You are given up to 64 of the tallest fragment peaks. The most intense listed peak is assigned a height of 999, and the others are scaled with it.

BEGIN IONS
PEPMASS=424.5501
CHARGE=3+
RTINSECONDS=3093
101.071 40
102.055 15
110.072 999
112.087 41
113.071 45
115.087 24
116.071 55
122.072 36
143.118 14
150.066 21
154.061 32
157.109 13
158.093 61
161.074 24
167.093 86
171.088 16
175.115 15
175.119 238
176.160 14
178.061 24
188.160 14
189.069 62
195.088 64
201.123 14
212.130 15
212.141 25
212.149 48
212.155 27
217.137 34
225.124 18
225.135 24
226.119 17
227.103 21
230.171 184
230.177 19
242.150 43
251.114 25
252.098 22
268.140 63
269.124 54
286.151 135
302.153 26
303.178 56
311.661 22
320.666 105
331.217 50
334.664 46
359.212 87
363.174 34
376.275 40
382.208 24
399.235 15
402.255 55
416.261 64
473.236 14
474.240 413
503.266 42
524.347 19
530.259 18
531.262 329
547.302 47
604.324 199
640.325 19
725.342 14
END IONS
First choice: (+229.16)-EDGHGMIQR - 99%
Mods: a TMT 6/10/11-plex tag on the N-terminus; Molecular formula: C49[13C]4H87N16[15N]O17S; Theoretical neutral mass: 1270.6291 Da; Mass error: -0.5 ppm; Explained intensity: 77%; Cleavages seen: 8 of 8; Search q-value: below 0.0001; Protein match: Heat shock protein 27 (Hsp27, P02518); Position in protein: 123-131; Organism: Drosophila melanogaster; Precursor neutral mass: 1270.628 Da; Order not shown by the fragments: none
Peak labels:
mz,ion
110.072,imm. H
474.240,b_2
531.262,b_3
175.119,y_1
604.324,y_5
230.171,intact tag
286.151,y_2-NH3
359.212,b_1
167.093,internal GH-CO
195.088,internal GH
416.261,y_3
189.069,internal GM
158.093,y_1-NH3
303.178,y_2
331.217,a_1
547.302,y_4
334.664,b_4(2+)
242.150,internal IQ
503.266,a_3
112.087,imm. R-NH3
101.071,imm. Q
363.174,b_5(2+)
302.153,internal GMI
161.074,internal GM-CO
102.055,imm. E
399.235,y_3-NH3
725.342,b_5
157.109,y_1-H2O

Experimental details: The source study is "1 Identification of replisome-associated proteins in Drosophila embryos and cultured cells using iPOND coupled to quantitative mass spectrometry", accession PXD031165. Sample from Drosophila melanogaster. The peptides result from digestion with trypsin. Ions fragmented via HCD.